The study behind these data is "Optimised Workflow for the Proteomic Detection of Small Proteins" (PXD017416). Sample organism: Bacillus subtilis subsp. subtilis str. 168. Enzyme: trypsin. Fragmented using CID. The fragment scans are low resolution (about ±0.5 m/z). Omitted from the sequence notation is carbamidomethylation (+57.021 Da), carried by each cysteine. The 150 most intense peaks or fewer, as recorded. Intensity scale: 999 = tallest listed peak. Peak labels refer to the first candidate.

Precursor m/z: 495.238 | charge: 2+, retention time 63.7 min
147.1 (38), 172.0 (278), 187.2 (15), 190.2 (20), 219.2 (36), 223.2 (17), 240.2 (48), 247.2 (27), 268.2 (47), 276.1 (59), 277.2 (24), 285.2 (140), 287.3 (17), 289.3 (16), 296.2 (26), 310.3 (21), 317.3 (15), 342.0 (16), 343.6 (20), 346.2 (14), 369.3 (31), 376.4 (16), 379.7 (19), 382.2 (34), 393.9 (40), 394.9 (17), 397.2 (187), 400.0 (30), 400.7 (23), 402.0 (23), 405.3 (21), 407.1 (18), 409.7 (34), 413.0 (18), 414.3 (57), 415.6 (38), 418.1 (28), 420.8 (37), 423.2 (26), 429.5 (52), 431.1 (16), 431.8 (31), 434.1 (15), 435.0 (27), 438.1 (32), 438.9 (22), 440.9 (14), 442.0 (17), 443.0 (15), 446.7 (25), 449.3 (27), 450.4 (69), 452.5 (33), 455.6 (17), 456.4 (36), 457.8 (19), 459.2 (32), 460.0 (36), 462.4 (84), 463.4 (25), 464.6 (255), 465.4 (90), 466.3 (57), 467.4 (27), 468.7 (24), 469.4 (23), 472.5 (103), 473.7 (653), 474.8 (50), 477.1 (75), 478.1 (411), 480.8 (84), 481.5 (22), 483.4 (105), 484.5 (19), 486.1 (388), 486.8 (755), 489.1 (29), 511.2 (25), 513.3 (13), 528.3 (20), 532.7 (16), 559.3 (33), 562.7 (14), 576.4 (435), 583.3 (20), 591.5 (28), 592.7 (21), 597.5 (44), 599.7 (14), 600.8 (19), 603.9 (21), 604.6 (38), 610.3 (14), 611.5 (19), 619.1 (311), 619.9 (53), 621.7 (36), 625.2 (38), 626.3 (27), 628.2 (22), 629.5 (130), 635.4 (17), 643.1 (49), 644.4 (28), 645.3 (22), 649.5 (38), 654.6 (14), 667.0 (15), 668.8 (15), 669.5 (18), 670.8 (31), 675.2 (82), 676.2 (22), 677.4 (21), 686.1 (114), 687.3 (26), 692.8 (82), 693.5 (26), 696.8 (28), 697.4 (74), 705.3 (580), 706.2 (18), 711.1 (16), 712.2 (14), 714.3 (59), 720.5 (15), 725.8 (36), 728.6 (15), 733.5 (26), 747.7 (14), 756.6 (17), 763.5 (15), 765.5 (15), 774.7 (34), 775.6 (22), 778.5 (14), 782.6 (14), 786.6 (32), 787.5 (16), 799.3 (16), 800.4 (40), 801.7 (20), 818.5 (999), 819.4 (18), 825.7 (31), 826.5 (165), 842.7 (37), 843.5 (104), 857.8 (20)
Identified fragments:
y1: 147.1
y3: 462.4
y4: 576.4
y5: 705.3
y6: 818.5
b1: 172.0
b2: 285.2
b3: 414.3
b5: 714.3
b6: 843.5
y6-H2O: 800.4
b2-NH3: 268.2
b3-NH3: 397.2
b4-NH3: 511.2
b6-NH3: 826.5
p-H2O^2: 486.1
y3+i: 463.4
y5+i: 706.2
y6+i: 819.4
Hits:
#1 (carb)-QIENWEK	fair